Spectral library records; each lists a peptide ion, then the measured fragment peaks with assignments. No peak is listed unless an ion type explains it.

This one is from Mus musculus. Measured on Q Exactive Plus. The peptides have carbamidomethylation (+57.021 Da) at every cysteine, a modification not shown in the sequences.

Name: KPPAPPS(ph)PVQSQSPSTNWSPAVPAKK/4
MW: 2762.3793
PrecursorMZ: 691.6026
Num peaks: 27
216.098 116 internal QS
226.154 124 b2
266.149 111 internal PPA
275.208 66 y2
297.191 216 internal PAK
355.732 215 y7^2+
377.715 223 b8-H3PO4^2+
394.245 354 b4
399.249 60 y8^2+
400.183 80 internal SQSP
427.248 65 b9-H3PO4^2+
443.297 858 y4
542.365 76 y5
613.404 69 y6
657.372 215 b7-H3PO4
710.456 999 y7
735.389 188 y14^2+
797.488 364 y8
841.930 78 b17-H3PO4^2+
842.935 158 y16^2+
853.491 227 b9-H3PO4
898.455 131 y17-NH3^2+
906.966 88 y17^2+
951.467 146 b9
983.568 137 y9
1097.608 73 y10
1382.740 113 y13
Match probability: 0.99

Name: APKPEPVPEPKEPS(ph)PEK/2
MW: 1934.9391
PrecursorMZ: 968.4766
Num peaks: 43
141.102 109 a2
169.097 160 b2
226.154 225 internal PK
227.102 68 internal PE
279.180 60 b3-H2O
297.191 278 b3
355.196 62 y3-H2O
373.207 152 y3
423.222 50 internal PEPV
523.286 147 b5
539.281 181 y5-H3PO4
619.248 29 y5-H2O
637.259 120 y5
658.348 30 y12-H3PO4^2+
719.407 131 b7
771.389 80 y14-H3PO4^2+
771.894 124 y14-H3PO4^2+ 13C
820.383 71 y14^2+
820.884 101 y14^2+ 13C
821.374 31 y14^2+ 13C2
835.443 158 y15-H3PO4^2+
846.434 53 b16-H3PO4^2+
883.967 32 y16-H3PO4^2+
884.438 93 y15^2+
884.934 116 y15^2+ 13C
893.469 63 y8-H3PO4
919.486 999 p-H3PO4^2+
945.505 68 b9
959.470 112 p-H2O^2+
991.456 70 y8
1119.565 134 y10-H3PO4
1170.641 31 b11
1217.543 128 y10
1281.676 44 b12-H2O
1299.686 154 b12
1315.685 109 y12-H3PO4
1395.665 31 y12-H2O
1413.668 95 y12
1465.759 71 b14-H3PO4
1466.769 73 b14-H3PO4 13C
1541.784 208 y14-H3PO4
1639.763 122 y14
1669.880 28 y15-H3PO4
Match probability: 0.99

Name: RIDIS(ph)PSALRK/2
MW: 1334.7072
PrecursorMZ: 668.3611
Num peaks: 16
112.087 21 imm(R-NH3)
129.102 84 y1-H2O
130.086 11 y1-NH3
147.112 28 y1
185.128 11 internal AL
270.192 12 b2
385.218 92 b3
498.301 15 b4
546.319 33 b10-H3PO4^2+
567.323 146 b5-H3PO4
595.304 22 b10^2+
619.370 999 p-H3PO4^2+
659.354 48 p-H2O^2+
671.417 136 y6
853.522 47 y8-H3PO4
951.506 13 y8
Match probability: 0.99